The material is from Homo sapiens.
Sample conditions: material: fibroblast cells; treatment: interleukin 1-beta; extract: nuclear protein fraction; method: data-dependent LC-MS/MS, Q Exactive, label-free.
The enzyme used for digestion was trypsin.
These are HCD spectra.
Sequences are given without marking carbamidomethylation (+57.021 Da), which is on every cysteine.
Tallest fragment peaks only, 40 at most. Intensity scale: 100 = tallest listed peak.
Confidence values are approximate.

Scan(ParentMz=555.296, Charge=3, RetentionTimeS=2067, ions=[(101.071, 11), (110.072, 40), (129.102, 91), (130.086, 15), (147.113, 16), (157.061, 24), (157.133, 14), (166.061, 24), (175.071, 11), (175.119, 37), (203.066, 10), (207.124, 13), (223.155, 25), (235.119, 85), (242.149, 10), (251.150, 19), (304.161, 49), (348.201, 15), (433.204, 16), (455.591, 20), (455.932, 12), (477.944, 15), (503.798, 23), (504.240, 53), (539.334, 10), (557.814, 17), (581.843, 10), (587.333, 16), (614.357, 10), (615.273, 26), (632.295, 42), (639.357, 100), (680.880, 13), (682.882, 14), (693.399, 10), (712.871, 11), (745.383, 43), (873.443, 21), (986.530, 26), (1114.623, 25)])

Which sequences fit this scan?
SDPHIKLQLQAEER
Est. probability: 0.99

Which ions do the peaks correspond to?
101.071,Q immonium
110.072,H immonium
175.071,a2
175.119,y1
203.066,b2
207.124,int(PH-CO)
223.155,int(HI-CO)
235.119,int(PH)
242.149,int(LQ)
251.150,int(HI)
304.161,y2
348.201,int(PHI)
433.204,y3
455.591,y11+++
504.240,y4
557.814,y9++
614.357,y10++
615.273,y5-NH3
632.295,y5
682.882,y11++
745.383,y6
873.443,y7
986.530,y8
1114.623,y9